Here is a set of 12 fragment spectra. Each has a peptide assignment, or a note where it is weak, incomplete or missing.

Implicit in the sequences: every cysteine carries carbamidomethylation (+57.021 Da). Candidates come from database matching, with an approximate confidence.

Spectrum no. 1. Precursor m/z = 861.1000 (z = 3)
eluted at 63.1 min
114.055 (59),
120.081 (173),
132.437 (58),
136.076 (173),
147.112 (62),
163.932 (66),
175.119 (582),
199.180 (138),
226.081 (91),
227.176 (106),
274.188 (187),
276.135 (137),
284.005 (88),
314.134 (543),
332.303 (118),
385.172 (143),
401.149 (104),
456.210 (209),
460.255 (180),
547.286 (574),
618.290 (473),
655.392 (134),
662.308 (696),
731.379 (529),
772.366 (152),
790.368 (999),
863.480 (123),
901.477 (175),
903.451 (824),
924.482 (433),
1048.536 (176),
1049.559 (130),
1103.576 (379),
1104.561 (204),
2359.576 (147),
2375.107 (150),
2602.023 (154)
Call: NDFQLIGIQDGYLSLLQDSGEVR isolated at M+1, probability 0.65 / NDFQLIGIQ(+0.98)DGYLSLLQDSGEVR, probability 0.25
A deamidated peptide is hard to tell from a heavier isotope of the unmodified one.
What each peak is, assuming the first: 120.08 [imm F], 136.08 [imm Y], 175.12 [y1], 199.18 [LI-28 internal], 227.18 [LI internal], 274.19 [y2], 276.14 [FQ internal], 460.26 [y4], 547.29 [y5], 618.29 [b5], 662.31 [y6], 731.38 [b6], 772.37 [y7-18], 790.37 [y7], 901.48 [b8], 903.45 [y8], 1103.58 [y10]

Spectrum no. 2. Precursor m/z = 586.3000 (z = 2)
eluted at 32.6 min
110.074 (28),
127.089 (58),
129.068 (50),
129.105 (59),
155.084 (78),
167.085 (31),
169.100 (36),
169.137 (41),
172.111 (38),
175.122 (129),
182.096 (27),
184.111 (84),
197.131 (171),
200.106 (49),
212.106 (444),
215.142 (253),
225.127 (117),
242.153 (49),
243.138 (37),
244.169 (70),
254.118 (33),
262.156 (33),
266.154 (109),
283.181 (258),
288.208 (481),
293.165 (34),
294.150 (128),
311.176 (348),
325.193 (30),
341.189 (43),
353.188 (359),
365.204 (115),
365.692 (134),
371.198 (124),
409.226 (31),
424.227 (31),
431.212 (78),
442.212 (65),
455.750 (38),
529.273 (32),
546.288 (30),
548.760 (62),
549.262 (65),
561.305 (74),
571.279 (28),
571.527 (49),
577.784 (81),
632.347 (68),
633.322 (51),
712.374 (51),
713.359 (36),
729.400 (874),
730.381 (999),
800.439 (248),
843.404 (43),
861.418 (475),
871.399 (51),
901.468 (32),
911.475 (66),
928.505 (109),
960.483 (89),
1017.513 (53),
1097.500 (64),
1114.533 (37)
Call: EIQAPASADIR isolated at M+1, probability 0.90
What each peak is: 175.12 [y1], 215.14 [a2], 225.13 [b2-18], 243.14 [b2], 288.21 [y2], 353.19 [b3-18], 365.20 [y7^2], 371.20 [b3], 424.23 [b4-18], 455.75 [y9-18^2], 561.31 [y5], 632.35 [y6], 712.37 [y7-17], 729.40 [y7], 800.44 [y8], 911.48 [y9-17], 928.51 [y9]

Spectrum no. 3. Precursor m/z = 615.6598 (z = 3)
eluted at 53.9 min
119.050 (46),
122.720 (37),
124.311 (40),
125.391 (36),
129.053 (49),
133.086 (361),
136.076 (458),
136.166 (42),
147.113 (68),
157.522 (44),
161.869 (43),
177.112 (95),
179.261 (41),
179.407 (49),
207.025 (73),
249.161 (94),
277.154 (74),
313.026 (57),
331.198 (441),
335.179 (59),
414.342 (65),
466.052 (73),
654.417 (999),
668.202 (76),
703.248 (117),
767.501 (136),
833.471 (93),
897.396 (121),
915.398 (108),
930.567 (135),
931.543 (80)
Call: NSEEDQVLYLPLLPSK, probability 0.90
What each peak is: 136.08 [imm Y], 147.11 [y1], 249.16 [LY-28 internal], 277.15 [LY internal], 331.20 [y3], 654.42 [y6], 703.25 [b6], 767.50 [y7], 897.40 [b8-18], 915.40 [b8], 930.57 [y8]

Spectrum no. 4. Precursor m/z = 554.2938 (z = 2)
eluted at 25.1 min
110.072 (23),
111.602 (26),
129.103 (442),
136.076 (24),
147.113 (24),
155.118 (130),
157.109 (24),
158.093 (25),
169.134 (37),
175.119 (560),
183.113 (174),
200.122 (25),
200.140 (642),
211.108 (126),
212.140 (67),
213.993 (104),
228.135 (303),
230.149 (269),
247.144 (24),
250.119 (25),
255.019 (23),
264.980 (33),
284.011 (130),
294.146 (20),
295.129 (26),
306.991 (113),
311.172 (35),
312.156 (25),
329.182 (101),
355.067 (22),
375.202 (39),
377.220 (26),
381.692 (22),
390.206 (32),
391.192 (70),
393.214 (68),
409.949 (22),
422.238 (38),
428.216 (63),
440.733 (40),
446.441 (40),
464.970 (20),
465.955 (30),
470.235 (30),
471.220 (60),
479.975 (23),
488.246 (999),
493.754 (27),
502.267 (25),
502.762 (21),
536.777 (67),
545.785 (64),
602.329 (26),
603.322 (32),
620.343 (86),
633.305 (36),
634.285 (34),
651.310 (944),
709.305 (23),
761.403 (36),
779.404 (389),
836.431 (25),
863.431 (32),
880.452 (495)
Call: NLTKYPTDR, probability 0.99
What each peak is: 136.08 [imm Y], 157.11 [y1-18], 158.09 [y1-17], 175.12 [y1], 200.14 [a2], 211.11 [b2-17], 212.14 [TK-18 internal], 228.14 [b2], 230.15 [TK internal], 311.17 [b3-18], 312.16 [b3-17], 329.18 [b3], 375.20 [TKY-18 internal], 381.69 [y6-17^2], 390.21 [y6^2], 391.19 [y3], 393.21 [TKY internal], 440.73 [y7^2], 470.24 [y4-18], 471.22 [y4-17], 488.25 [y4], 545.79 [parent-17^2], 602.33 [b5-18], 620.34 [b5], 633.31 [y5-18], 634.29 [y5-17], 651.31 [y5], 779.40 [y6], 863.43 [y7-17], 880.45 [y7]

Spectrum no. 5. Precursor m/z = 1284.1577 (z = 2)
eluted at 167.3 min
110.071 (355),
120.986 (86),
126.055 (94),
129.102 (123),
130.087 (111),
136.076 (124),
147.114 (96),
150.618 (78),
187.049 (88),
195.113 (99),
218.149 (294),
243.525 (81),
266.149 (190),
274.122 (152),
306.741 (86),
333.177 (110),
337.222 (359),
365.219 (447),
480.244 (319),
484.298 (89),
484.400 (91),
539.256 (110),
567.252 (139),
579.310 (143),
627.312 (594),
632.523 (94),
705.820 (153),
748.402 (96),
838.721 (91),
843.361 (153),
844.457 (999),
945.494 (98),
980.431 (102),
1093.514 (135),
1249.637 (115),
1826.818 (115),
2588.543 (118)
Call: GDLSGHFEHLM(+15.99)VALVTPPAVFDAK, probability 0.99
What each peak is: 110.07 [imm H], 129.10 [y1-18], 130.09 [y1-17], 147.11 [y1], 195.11 [PP internal], 218.15 [y2], 266.15 [PPA internal], 333.18 [y3], 365.22 [PPAV internal], 480.24 [y4], 539.26 [a6], 567.25 [b6], 579.31 [y5], 627.31 [PPAVFD internal], 705.82 [b13^2], 843.36 [b8], 844.46 [y8], 945.49 [y9], 980.43 [b9], 1093.51 [b10]

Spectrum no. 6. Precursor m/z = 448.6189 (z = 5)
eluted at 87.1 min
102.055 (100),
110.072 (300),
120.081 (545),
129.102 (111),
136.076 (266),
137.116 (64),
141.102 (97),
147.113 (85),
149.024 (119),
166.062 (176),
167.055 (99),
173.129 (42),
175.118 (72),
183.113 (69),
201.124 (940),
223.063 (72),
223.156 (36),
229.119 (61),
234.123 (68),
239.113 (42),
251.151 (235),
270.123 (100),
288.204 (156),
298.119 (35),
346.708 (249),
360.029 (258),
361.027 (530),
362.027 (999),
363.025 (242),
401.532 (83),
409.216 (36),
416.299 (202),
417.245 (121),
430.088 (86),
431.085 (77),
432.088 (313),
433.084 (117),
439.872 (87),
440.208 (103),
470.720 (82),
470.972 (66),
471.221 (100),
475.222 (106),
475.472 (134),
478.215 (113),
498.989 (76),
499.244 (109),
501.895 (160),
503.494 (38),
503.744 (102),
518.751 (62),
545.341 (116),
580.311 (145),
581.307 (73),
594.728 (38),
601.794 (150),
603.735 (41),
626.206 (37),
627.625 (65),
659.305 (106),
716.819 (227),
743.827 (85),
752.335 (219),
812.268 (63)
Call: DLIHTGVAN(+0.98)DHEEDFELRK, probability 0.99
What each peak is: 102.06 [imm E], 110.07 [imm H], 120.08 [imm F], 129.10 [y1-18], 147.11 [y1], 201.12 [a2], 229.12 [b2], 346.71 [y5^2], 401.53 [y9^3], 416.30 [y3], 439.87 [y10^3], 440.21 [y10^3 M+1], 478.22 [b13^3], 501.90 [y12^3], 545.34 [y4], 580.31 [b5], 601.79 [y9^2], 659.31 [y10^2], 716.82 [b13^2], 743.83 [y12-17^2], 752.34 [y12^2]

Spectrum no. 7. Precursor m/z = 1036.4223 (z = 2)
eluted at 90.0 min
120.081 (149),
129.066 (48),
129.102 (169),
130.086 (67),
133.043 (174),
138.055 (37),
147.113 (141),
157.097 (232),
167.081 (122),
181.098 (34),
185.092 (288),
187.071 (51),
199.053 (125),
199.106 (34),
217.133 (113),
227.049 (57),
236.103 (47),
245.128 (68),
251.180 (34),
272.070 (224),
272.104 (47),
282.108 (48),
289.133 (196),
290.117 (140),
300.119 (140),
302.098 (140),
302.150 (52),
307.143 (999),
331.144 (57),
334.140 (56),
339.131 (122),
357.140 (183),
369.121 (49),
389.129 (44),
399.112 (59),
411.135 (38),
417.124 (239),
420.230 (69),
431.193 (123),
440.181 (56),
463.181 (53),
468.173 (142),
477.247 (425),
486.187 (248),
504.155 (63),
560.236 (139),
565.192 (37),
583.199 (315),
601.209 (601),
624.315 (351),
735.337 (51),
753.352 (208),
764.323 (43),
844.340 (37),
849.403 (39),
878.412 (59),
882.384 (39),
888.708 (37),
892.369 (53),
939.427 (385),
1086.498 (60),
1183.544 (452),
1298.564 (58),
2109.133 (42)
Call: CQPSN(+0.98)GEDPFGEEFGICK, probability 0.99
What each peak is: 120.08 [imm F], 129.10 [y1-18], 130.09 [y1-17], 133.04 [a1], 147.11 [y1], 157.10 [PS-28 internal], 167.08 [PS-18 internal], 185.09 [PS internal], 187.07 [GE internal], 217.13 [PF-28 internal], 245.13 [PF internal], 272.07 [b2-17], 282.11 [PSN(+0.98)-18 internal], 289.13 [y2-18], 290.12 [y2-17], 300.12 [PSN(+0.98) internal], 302.10 [N(+0.98)GE internal], 302.15 [PFG internal], 307.14 [y2], 331.14 [GIC internal], 334.14 [FGE internal], 357.14 [PSN(+0.98)G internal], 369.12 [b3-17], 389.13 [SN(+0.98)GE internal], 417.12 [N(+0.98)GED internal], 420.23 [y3], 431.19 [PFGE internal], 463.18 [FGEE internal], 477.25 [y4], 560.24 [PFGEE internal], 601.21 [PSN(+0.98)GED internal], 624.32 [y5], 735.34 [y6-18], 753.35 [y6], 892.37 [y16^2], 939.43 [y8], 1086.50 [y9], 1183.54 [y10], 1298.56 [y11]

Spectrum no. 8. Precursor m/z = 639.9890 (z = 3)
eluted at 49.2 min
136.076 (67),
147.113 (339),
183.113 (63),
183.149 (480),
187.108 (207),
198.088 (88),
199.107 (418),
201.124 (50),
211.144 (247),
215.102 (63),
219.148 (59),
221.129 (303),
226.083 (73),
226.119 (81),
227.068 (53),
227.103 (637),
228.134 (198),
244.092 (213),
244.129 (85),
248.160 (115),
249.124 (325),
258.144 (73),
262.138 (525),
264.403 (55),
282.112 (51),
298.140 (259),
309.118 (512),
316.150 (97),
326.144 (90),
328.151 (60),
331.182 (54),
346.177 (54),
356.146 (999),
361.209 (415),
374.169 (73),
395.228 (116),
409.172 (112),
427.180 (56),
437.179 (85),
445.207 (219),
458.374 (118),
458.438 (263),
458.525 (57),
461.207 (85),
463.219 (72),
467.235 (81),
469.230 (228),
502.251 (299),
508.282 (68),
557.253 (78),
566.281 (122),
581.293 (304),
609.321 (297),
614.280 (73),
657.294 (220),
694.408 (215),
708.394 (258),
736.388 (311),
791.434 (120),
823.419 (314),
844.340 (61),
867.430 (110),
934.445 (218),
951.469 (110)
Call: PIPEELGMVQ(+0.98)DVTFVDK, probability 0.90 / PIPEELGMVQDVTFVDK isolated at M+1, probability 0.10
A deamidated peptide is hard to tell from a heavier isotope of the unmodified one.
What each peak is, assuming the first: 147.11 [y1], 183.15 [a2], 211.14 [b2], 244.13 [y2-18], 262.14 [y2], 298.14 [DVT-18 internal], 316.15 [DVT internal], 356.15 [PEE internal], 361.21 [y3], 463.22 [DVTF internal], 469.23 [IPEE internal], 508.28 [y4], 566.28 [b5], 609.32 [y5], 657.29 [PEELGM internal], 708.39 [y6], 736.39 [b7], 823.42 [y7], 867.43 [b8], 934.45 [y8-18]

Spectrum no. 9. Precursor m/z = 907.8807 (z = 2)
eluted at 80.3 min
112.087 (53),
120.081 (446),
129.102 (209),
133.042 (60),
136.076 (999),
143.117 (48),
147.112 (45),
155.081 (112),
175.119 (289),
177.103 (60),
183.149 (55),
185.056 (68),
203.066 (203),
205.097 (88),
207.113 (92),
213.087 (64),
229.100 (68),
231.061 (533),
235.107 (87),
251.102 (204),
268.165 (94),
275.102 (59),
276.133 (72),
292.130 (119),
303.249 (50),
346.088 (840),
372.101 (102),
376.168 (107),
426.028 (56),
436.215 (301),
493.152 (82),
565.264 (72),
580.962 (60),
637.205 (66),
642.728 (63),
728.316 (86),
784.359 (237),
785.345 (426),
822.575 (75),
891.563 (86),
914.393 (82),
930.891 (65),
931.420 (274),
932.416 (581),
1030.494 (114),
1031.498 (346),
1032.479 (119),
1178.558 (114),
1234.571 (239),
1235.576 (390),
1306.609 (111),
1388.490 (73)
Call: DDDYAGFVFGYQ(+0.98)SSSR, probability 0.99
What each peak is: 112.09 [imm R-17], 120.08 [imm F], 136.08 [imm Y], 175.12 [y1], 177.10 [GF-28 internal], 203.07 [a2], 205.10 [GF internal], 207.11 [YA-28 internal], 231.06 [b2], 235.11 [YA internal], 276.13 [AGF internal], 292.13 [YAG internal], 346.09 [b3], 436.22 [y4], 565.26 [y5], 637.21 [b6], 728.32 [y6], 785.35 [y7], 914.39 [y8-18], 932.42 [y8], 1031.50 [y9], 1178.56 [y10], 1235.58 [y11], 1306.61 [y12]

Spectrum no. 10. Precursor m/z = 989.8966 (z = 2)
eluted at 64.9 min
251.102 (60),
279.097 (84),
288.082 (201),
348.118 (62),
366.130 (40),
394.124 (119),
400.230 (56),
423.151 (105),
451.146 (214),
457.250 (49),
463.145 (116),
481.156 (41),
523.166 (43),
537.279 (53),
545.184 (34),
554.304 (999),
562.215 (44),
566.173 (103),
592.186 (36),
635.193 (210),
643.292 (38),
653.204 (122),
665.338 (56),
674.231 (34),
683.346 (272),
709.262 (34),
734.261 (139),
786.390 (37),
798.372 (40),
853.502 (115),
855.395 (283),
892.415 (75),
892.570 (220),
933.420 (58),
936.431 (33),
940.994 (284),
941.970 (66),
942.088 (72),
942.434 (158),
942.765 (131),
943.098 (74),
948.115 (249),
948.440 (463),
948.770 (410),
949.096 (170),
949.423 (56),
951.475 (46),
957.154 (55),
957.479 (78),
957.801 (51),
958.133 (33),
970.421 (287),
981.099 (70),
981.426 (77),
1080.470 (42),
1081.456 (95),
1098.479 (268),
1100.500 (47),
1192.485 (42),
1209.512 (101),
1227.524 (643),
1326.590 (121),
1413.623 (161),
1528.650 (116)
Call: (+43.01)-EDYDSVEQDGDEPGPQR, probability 0.99
What each peak is: 251.10 [DY-28 internal], 279.10 [DY internal], 288.08 [b2], 348.12 [YDS-18 internal], 366.13 [YDS internal], 394.12 [DYD internal], 400.23 [y3], 423.15 [a3], 451.15 [b3], 457.25 [y4], 481.16 [DYDS internal], 537.28 [y5-17], 554.30 [y5], 566.17 [b4], 635.19 [b5-18], 653.20 [b5], 665.34 [y6-18], 683.35 [y6], 734.26 [b6-18], 798.37 [y7], 855.40 [y8], 970.42 [y9], 1080.47 [y10-18], 1081.46 [y10-17], 1098.48 [y10], 1209.51 [y11-18], 1227.52 [y11], 1326.59 [y12], 1413.62 [y13], 1528.65 [y14]

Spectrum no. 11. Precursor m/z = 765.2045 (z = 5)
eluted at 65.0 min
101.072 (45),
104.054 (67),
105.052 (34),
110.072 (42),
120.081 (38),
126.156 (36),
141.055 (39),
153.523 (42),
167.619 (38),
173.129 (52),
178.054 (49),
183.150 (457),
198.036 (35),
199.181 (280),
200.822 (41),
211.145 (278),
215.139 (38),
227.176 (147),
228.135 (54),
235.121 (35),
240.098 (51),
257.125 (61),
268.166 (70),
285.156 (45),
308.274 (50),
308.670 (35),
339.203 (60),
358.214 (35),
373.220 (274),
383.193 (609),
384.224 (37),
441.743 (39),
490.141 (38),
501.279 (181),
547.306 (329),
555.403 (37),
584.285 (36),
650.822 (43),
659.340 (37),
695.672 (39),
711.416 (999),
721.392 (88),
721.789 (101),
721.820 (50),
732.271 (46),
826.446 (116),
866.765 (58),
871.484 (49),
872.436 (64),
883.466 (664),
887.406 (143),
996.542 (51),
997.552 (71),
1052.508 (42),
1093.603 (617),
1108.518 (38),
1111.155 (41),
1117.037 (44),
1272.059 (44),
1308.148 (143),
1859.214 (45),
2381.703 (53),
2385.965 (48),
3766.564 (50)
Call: SNKKRICLDNDERKTNLM(+15.99)VNLGIPLGDPLQPTR, probability 0.60
What each peak is: 101.07 [imm Q], 104.05 [imm M], 183.15 [IP-28 internal], 211.15 [IP internal], 228.14 [NL internal], 268.17 [GIP internal], 285.16 [NLG internal], 339.20 [PLQ internal], 373.22 [y3], 383.19 [PLGD internal], 384.22 [VNLG internal], 501.28 [y4], 547.31 [y10^2], 711.42 [y6], 826.45 [y7], 883.47 [y8], 996.54 [y9], 1093.60 [y10]

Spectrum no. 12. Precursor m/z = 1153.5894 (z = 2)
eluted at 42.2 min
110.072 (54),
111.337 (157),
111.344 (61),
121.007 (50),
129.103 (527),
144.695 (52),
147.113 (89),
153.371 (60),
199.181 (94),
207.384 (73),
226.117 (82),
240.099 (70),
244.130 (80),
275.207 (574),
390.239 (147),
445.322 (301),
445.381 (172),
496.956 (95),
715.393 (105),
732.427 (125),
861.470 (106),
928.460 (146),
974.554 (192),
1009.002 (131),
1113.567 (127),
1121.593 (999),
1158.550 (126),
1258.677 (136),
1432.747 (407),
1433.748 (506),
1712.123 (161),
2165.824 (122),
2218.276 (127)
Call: LLGSM(+15.99)EQVSSHFLEQTLDKK, probability 0.90
What each peak is: 110.07 [imm H], 129.10 [y1-18], 147.11 [y1], 199.18 [a2], 275.21 [y2], 390.24 [y3], 732.43 [y6], 861.47 [y7], 974.55 [y8], 1121.59 [parent-64^2], 1258.68 [y10], 1432.75 [y12], 1433.75 [y12 M+1]

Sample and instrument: The sample analysed here came from Homo sapiens. Digestion enzyme: trypsin. Acquired with HCD fragmentation.